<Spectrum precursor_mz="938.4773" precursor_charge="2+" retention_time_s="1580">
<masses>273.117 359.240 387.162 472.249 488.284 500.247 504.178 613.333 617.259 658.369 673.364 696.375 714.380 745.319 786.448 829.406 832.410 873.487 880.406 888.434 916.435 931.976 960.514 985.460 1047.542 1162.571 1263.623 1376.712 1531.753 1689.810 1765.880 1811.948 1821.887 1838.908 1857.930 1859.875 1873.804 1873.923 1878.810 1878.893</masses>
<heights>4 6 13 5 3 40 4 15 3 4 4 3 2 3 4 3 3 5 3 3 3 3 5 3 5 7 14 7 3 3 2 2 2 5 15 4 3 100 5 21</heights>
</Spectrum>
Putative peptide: (cam)-SQNIITDSSSLNAEAIR (confidence 0.75) or none of these (confidence 0.25)
Identified fragments:
273.117,b2
359.240,y3
387.162,b3
472.249,y9-NH3(2+)
488.284,y4
500.247,b4
613.333,b5
673.364,y6
696.375,b6-H2O
714.380,b6
786.448,y7
829.406,b7
873.487,y8
916.435,b8
960.514,y9
985.460,b9-H2O
1047.542,y10
1162.571,y11
1263.623,y12
1376.712,y13

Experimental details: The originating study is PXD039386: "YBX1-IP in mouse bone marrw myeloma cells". Taxonomy: Mus musculus. Cell lysis, YBX1 immunoprecipitation, SDS-PAGE, in-gel reduction (DTT), alkylation (iodoacetamide) and trypsin digestion, peptide extraction with acetonitrile/formic acid; LC-MS/MS on Q Exactive HF. The sample: material: bone marrow myeloma cells; treatment: immunoprecipitation with anti-YBX1 antibody; extract: YBX1 immunoprecipitate, in-gel trypsin digest. The proteins underwent trypsin digestion. The measurements used Q Exactive HF as the mass spectrometer and CID for fragmentation.